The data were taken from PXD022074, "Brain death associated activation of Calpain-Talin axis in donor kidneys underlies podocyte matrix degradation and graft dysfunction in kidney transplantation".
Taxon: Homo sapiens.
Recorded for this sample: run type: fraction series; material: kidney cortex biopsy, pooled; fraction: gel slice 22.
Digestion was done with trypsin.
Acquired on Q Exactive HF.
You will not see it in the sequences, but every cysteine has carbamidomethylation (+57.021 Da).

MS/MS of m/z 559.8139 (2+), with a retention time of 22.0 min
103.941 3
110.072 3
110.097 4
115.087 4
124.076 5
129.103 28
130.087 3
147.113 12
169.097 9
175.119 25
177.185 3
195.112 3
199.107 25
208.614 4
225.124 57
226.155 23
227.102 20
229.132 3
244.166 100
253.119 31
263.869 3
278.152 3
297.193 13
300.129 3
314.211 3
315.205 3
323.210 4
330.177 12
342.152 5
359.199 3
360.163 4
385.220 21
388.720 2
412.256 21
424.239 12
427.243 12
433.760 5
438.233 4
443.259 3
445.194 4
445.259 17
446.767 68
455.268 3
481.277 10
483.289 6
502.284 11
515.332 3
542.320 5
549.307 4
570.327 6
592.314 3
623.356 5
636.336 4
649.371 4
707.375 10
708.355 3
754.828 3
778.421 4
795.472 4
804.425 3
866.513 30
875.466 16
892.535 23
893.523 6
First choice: [+26.0157]-PEPAKSAPAPK (favoured)
Neutral mass: 1117.613 Da
Annotated peaks: 124.076 [b1]; 129.103 [y1-H2O]; 130.087 [y1-NH3]; 147.113 [y1]; 169.097 [internal-PA]; 199.107 [internal-EP-CO]; 225.124 [a2]; 226.155 [y2-H2O]; 227.102 [internal-EP]; 244.166 [y2]; 253.119 [b2]; 297.193 [y3-H2O]; 315.205 [y3]; 412.256 [y4]; 433.760 [y9 2+]; 438.233 [b9 2+]; 483.289 [y5]; 549.307 [b5]; 570.327 [y6]; 636.336 [b6]; 707.375 [b7]; 804.425 [b8]; 866.513 [y9]; 875.466 [b9]